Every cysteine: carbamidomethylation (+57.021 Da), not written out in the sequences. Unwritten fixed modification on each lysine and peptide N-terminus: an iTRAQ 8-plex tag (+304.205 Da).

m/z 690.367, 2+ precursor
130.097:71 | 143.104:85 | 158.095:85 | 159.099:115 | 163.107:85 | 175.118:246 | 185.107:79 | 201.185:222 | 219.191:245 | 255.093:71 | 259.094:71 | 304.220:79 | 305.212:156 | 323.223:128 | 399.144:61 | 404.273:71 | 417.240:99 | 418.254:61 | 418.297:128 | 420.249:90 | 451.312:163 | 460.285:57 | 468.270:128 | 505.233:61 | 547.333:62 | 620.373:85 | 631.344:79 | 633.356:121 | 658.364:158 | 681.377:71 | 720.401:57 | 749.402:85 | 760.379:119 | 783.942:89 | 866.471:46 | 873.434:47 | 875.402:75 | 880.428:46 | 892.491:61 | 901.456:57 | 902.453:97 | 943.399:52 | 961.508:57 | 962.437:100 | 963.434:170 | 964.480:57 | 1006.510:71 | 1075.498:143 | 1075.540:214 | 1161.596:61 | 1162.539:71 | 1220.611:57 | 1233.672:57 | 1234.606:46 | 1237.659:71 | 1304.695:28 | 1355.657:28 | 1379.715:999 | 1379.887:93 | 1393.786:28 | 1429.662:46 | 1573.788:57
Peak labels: 175.12 y1, 305.21 whole tag, 418.30 b1, 760.38 y6, 962.44 y8, 417.24 y3, 158.10 y1-NH3, 749.40 b4, 631.34 y5, 875.40 y7, 681.38 prec-H2O++
Proposed sequence: LSDEVDLER
Assignment confidence: 99%
Modified residues: only the fixed ones
Molecular formula: C51[13C]7H98N15[15N]O22
Theoretical neutral mass: 1378.7247 Da
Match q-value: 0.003
Residues whose order the peaks leave open: V5-D6, L7-E8

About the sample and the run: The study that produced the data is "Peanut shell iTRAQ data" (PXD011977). The sample was sourced from Arachis hypogaea. Cleavage enzyme: trypsin. The instrument was TripleTOF 5600.